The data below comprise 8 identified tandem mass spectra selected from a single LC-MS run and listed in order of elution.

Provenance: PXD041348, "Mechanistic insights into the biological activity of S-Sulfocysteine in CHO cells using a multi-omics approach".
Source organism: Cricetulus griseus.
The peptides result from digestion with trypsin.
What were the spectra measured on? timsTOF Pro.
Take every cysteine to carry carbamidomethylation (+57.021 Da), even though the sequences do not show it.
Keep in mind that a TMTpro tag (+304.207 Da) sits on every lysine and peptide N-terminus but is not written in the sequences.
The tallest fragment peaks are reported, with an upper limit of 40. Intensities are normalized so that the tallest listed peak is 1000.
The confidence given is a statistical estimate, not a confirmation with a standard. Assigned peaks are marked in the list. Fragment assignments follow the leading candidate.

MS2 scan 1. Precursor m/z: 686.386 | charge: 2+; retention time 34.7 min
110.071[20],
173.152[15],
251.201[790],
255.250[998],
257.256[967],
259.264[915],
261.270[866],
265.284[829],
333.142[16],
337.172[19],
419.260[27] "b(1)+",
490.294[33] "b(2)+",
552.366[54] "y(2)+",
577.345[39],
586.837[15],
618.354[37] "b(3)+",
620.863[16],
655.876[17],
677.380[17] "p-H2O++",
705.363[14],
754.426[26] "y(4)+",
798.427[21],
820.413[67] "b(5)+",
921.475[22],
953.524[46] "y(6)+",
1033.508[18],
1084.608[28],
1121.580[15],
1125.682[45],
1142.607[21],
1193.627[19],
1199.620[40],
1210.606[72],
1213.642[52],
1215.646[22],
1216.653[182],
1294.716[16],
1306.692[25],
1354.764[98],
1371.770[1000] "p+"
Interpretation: NAQSDTK
Confidence in the match: 0.90
Modified residues: only the fixed ones; Theoretical neutral mass: 1370.7651 Da; Intensity explained: 17%; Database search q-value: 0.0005; Taxon: Cricetulus griseus

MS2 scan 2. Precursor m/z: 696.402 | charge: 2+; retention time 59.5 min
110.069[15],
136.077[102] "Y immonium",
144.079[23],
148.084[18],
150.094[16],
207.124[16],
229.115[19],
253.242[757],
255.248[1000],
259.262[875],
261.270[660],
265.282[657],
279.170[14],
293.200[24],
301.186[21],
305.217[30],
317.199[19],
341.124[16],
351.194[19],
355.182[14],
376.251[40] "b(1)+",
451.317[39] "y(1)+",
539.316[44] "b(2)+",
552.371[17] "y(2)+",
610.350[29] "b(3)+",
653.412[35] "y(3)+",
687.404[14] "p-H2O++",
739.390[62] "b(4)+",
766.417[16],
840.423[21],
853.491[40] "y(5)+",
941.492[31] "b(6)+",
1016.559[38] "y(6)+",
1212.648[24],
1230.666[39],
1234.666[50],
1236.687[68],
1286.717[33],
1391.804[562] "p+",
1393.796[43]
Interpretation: AYAETTK
Confidence in the match: 0.90
Modified residues: only the fixed ones; Theoretical neutral mass: 1390.7953 Da; Intensity explained: 19%; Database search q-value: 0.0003

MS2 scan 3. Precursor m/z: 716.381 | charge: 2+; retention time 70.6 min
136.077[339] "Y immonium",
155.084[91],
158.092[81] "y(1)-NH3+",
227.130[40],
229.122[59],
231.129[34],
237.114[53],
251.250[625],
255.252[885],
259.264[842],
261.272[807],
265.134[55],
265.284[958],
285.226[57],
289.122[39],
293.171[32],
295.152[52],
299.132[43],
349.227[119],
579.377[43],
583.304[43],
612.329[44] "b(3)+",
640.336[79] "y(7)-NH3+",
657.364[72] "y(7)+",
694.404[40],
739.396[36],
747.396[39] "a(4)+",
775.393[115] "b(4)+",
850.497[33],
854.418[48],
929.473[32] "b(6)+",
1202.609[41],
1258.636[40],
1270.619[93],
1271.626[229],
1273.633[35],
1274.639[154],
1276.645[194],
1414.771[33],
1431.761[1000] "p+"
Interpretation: GSYYPGSGIAR
Confidence in the match: 0.90
Modified residues: only the fixed ones; Theoretical neutral mass: 1430.7479 Da; Intensity explained: 24%; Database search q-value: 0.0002

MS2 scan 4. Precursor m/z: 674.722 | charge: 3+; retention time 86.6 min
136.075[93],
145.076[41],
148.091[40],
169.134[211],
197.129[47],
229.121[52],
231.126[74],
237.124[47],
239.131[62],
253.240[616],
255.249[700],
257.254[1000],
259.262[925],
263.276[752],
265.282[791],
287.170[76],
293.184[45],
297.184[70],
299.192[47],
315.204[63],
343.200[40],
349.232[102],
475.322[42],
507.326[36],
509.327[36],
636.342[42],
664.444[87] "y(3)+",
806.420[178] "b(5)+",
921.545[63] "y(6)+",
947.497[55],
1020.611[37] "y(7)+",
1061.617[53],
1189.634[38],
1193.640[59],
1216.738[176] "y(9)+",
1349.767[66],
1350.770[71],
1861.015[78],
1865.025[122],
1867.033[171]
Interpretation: LDGTDPVVAADGKR
Confidence in the match: 0.90
Modified residues: only the fixed ones; Theoretical neutral mass: 2021.1402 Da; Intensity explained: 7%; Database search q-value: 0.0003

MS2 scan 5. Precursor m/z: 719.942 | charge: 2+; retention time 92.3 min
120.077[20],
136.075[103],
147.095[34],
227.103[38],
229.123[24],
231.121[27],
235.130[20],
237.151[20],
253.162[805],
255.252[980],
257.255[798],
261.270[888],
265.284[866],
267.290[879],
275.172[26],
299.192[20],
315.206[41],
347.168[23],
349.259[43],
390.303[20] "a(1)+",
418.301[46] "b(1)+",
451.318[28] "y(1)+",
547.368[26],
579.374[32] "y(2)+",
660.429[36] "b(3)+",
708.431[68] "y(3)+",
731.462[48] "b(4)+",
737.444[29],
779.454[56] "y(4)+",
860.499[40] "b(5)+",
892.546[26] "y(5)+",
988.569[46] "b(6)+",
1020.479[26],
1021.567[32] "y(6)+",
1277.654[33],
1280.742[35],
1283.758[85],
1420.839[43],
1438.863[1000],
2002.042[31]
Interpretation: LELAEQK
Confidence in the match: 0.90
Modified residues: only the fixed ones; Theoretical neutral mass: 1437.8688 Da; Intensity explained: 6%; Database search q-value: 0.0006

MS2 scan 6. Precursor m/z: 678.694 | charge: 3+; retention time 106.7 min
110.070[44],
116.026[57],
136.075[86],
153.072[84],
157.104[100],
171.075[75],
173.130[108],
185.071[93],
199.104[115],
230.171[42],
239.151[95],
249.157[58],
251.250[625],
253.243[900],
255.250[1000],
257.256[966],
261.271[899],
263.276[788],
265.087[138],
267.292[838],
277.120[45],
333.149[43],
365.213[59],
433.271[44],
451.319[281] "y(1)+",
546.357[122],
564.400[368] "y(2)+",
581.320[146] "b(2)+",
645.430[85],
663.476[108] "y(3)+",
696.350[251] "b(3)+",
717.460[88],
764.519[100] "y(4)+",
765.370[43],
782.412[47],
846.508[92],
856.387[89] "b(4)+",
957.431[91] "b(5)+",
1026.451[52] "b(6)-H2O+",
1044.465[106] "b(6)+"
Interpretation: FEDCTSPETVIK
Confidence in the match: 0.99
Modified residues: only the fixed ones; Theoretical neutral mass: 2033.0636 Da; Intensity explained: 17%; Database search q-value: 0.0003

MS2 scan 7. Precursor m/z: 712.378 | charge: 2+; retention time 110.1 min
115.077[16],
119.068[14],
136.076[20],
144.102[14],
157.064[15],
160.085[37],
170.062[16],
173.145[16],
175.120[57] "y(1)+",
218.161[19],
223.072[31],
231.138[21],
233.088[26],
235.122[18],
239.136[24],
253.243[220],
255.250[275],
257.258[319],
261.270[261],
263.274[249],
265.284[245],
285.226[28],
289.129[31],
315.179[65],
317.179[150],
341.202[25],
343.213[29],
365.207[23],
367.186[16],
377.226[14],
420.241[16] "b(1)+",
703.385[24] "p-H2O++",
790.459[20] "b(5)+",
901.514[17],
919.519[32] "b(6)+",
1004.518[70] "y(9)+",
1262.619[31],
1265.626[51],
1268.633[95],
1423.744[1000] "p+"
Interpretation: DGLLSEWSGR
Confidence in the match: 0.90
Modified residues: only the fixed ones; Theoretical neutral mass: 1422.7428 Da; Intensity explained: 33%; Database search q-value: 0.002; Taxon: Cricetulus griseus

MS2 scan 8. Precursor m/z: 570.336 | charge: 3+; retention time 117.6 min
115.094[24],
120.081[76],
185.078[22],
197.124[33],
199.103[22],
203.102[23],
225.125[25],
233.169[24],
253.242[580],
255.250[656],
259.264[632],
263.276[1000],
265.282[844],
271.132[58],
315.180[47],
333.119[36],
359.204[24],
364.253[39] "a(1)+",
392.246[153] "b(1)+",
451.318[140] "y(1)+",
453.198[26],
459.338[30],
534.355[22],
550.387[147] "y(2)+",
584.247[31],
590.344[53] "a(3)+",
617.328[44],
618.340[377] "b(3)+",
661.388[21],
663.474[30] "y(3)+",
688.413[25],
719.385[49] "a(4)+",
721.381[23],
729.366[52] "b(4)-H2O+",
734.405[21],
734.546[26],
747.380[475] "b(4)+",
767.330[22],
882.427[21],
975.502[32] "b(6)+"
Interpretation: SPEELDALVK
Confidence in the match: 0.99
Modified residues: only the fixed ones; Theoretical neutral mass: 1707.9904 Da; Intensity explained: 26%; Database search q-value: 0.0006; Taxon: Cricetulus griseus